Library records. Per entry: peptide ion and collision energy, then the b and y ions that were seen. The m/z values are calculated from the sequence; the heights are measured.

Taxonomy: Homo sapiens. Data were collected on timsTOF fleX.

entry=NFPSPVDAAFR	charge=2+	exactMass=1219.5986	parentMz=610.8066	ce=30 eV
| m/z | intensité | attribution |
| --- | --- | --- |
| 959.495 | 999 | y9 |
| 775.410 | 542 | y7 |
| 862.442 | 224 | y8 |
| 464.262 | 104 | y4 |
| 579.289 | 98 | y5 |
| 678.357 | 81 | y6 |
| 262.119 | 70 | b2 |
| 359.171 | 53 | b3 |
| 393.224 | 32 | y3 |
| 446.203 | 20 | b4 |
| 322.187 | 8 | y2 |
| 543.256 | 7 | b5 |
| 757.352 | 6 | b7 |
| 1106.563 | 6 | y10 |
| 642.325 | 6 | b6 |
| 899.426 | 6 | b9 |
| 1046.494 | 4 | b10 |
| 828.389 | 1 | b8 |

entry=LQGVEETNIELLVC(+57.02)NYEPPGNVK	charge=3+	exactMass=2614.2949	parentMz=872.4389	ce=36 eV
| m/z | intensité | attribution |
| --- | --- | --- |
| 611.351 | 999 | y6 |
| 589.269 | 794 | y10++ |
| 527.282 | 694 | b5 |
| 740.394 | 644 | y7 |
| 514.298 | 569 | y5 |
| 1017.500 | 524 | y9 |
| 903.457 | 460 | y8 |
| 1159.073 | 445 | y20++ |
| 984.500 | 435 | b9 |
| 695.345 | 400 | y12++ |
| 751.887 | 400 | y13++ |
| 638.803 | 380 | y11++ |
| 1339.710 | 365 | b12 |
| 816.409 | 350 | y14++ |
| 398.240 | 340 | b4 |
| 306.179 | 330 | y6++ |
| 757.373 | 325 | b7 |
| 1113.542 | 275 | b10 |
| 360.224 | 255 | y3 |
| 1177.531 | 230 | y10 |
| 1276.599 | 210 | y11 |
| 871.416 | 190 | b8 |
| 656.325 | 185 | b6 |
| 1226.626 | 135 | b11 |

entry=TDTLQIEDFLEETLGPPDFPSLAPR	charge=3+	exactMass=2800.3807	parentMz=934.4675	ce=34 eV
| m/z | intensité | attribution |
| --- | --- | --- |
| 548.793 | 999 | y10++ |
| 748.891 | 775 | y14++ |
| 272.166 | 532 | y5++ |
| 1096.579 | 532 | y10 |
| 672.356 | 517 | b6 |
| 633.846 | 428 | y12++ |
| 272.172 | 412 | y2 |
| 801.399 | 363 | b7 |
| 577.304 | 333 | y11++ |
| 684.370 | 303 | y13++ |
| 1153.600 | 283 | y11 |
| 559.272 | 268 | b5 |
| 999.526 | 263 | y9 |
| 916.426 | 259 | b8 |
| 1063.494 | 244 | b9 |
| 431.214 | 219 | b4 |
| 902.473 | 219 | y8 |
| 1535.711 | 199 | b13 |
| 640.378 | 184 | y6 |
| 343.209 | 174 | y3 |
| 543.325 | 149 | y5 |
| 1434.663 | 144 | b12 |
| 1176.578 | 124 | b10 |
| 1266.684 | 50 | y12 |

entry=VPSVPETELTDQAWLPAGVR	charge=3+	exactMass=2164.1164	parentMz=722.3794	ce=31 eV
| m/z | intensité | attribution |
| --- | --- | --- |
| 383.229 | 999 | b4 |
| 952.499 | 842 | b9 |
| 499.283 | 814 | y9++ |
| 891.955 | 814 | y16++ |
| 435.253 | 777 | y8++ |
| 869.499 | 712 | y8 |
| 798.462 | 703 | y7 |
| 663.862 | 675 | y12++ |
| 612.383 | 629 | y6 |
| 499.299 | 537 | y5 |
| 1367.669 | 453 | b13 |
| 609.324 | 407 | b6 |
| 839.415 | 379 | b8 |
| 1168.573 | 333 | b11 |
| 997.558 | 278 | y9 |
| 1053.546 | 231 | b10 |